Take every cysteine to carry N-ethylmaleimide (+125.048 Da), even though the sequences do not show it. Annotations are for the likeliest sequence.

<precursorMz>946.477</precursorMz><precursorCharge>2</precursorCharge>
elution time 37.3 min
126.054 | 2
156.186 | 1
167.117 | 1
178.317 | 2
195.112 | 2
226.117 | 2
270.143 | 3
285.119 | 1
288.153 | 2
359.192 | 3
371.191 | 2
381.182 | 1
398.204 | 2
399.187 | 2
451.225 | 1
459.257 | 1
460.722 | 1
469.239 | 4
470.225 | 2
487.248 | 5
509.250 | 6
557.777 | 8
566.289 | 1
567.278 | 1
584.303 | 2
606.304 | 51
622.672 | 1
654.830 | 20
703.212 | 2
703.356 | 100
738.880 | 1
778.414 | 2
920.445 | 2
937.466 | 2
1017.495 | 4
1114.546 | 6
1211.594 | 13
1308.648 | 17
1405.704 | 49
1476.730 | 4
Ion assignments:
* 920.445 = y9
* 460.722 = y9^2+
* 1017.495 = y10 +P
* 509.250 = y10^2+
* 1114.546 = y11 +P
* 557.777 = y11^2+
* 1211.594 = y12 +P
* 606.304 = y12^2+
* 1308.648 = y13 +P
* 654.830 = y13^2+
* 1405.704 = y14 +P
* 703.356 = y14^2+
* 1476.730 = y15 +A
* 738.880 = y15^2+
* 487.248 = b5
* 584.303 = b6 +P
* 778.414 = b8 +PP
* 285.119 = b3-H2O
* 398.204 = b4-H2O
* 399.187 = b4-NH3
* 469.239 = b5-H2O
* 470.225 = b5-NH3
* 566.289 = b6-H2O
* 567.278 = b6-NH3
* 459.257 = a5
* 937.466 = precursor-H2O^2+
* 167.117 = internal-PP-CO
* 195.112 = internal-PP
* 270.143 = internal-SSL-H2O
* 288.153 = internal-SSL
* 359.192 = internal-SSLA
Proposed sequence: QSSLAPPPPPPSTSSNTAR, probability 0.90
Modified residues: none
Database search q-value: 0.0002
Species: Rhodotorula toruloides
Neutral mass: 1890.939 Da
Residues the ladder does not order: Q1-L4, P11-R19

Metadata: Species in the dataset: Yarrowia lipolytica and Rhodotorula toruloides. Sample details: strain: IFO0880; material: cells; method: label-free data-dependent acquisition, Orbitrap Fusion Lumos. Proteolysis was carried out with trypsin. Fragmentation | HCD.